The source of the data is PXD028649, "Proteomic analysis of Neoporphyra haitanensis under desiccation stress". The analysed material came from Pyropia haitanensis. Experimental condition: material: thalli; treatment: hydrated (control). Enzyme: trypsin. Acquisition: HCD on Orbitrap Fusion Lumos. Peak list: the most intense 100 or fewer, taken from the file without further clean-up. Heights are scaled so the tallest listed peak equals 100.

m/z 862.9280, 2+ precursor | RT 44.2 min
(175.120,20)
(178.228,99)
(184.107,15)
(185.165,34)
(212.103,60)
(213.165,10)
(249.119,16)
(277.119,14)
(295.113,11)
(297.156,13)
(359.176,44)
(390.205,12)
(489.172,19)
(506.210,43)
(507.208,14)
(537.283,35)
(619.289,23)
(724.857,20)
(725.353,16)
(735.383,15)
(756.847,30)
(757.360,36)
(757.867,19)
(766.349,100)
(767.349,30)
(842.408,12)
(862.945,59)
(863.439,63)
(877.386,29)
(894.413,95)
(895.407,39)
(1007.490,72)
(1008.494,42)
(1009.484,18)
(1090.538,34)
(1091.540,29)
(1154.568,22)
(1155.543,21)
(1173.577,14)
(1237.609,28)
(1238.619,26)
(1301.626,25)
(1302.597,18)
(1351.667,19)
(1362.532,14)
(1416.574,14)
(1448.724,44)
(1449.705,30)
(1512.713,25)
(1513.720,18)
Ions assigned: 175.120 y1, 390.205 y3, 537.283 y4, 766.349 y7, 894.413 y8, 1007.490 y9, 1512.713 y13, 756.847 y13^2, 877.386 y8-NH3, 185.165 a2, 506.210 internal-PNFM(ox), 619.289 internal-PNFM(ox)I, 767.349 y7 isotope, 1008.494 y9 isotope, 1513.720 y13 isotope
Proposed sequence: VIPNFM(ox)IQGGDFTNR
Confidence: near certain
Not ruled out: n/a
Mods: oxidation on M6; Chemical formula: C76H117N21O23S; Monoisotopic mass: 1723.8352 Da; Cleavages seen: 7 of 14